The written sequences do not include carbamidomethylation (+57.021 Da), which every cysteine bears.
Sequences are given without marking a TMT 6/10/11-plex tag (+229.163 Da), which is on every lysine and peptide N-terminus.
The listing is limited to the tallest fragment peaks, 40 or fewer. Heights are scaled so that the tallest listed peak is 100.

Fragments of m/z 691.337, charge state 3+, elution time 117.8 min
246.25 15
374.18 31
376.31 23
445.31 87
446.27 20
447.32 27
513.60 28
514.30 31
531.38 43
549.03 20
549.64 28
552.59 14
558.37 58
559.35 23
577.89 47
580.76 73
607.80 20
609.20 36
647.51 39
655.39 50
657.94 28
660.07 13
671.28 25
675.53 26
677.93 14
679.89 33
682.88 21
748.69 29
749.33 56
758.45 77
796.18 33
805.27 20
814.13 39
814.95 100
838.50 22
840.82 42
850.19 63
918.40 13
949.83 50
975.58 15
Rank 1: FNTMDMGAGCSLIAQAR
Confidence in the match: near certain, 99%
Modified residues: only the fixed ones | Elemental formula: C83[13C]4H143N24[15N]O27S3 | Calculated monoisotopic mass: 2070.9852 Da | Cleavages seen: 12 of 16 | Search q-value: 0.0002 | Organism: Paratrimastix pyriformis | Precursor neutral mass: 2070.989 Da
Peaks accounted for:
246.25 15 y_2
374.18 31 y_3
376.31 23 unknown
445.31 87 y_4
446.27 20 y_4 isotope
447.32 27 unknown
513.60 28 unknown
514.30 31 unknown
531.38 43 unknown
549.03 20 unknown
549.64 28 b_8++
552.59 14 y_11++
558.37 58 y_5
559.35 23 y_5 isotope
577.89 47 b_9++
580.76 73 unknown
607.80 20 unknown
609.20 36 unknown
647.51 39 unknown
655.39 50 unknown
657.94 28 b_10++
660.07 13 unknown
671.28 25 y_6
675.53 26 y_13++
677.93 14 unknown
679.89 33 unknown
682.88 21 unknown
748.69 29 unknown
749.33 56 unknown
758.45 77 y_7
796.18 33 unknown
805.27 20 unknown
814.13 39 unknown
814.95 100 unknown
838.50 22 b_5
840.82 42 unknown
850.19 63 b_14++
918.40 13 y_8
949.83 50 b_16++
975.58 15 y_9

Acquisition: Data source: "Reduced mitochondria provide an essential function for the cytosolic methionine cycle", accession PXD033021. The sample was prepared from Paratrimastix pyriformis. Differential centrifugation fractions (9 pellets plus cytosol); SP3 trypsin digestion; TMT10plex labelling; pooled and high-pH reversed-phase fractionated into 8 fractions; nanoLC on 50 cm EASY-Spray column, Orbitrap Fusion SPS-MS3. Conditions of this sample: material: cells; tmt channels: differential centrifugation subcellular fractions (LOPIT). Proteins were digested with trypsin. Recorded with CID fragmentation (instrument: Orbitrap Fusion). Fragments were measured at unit resolution, so match them within 0.5 m/z.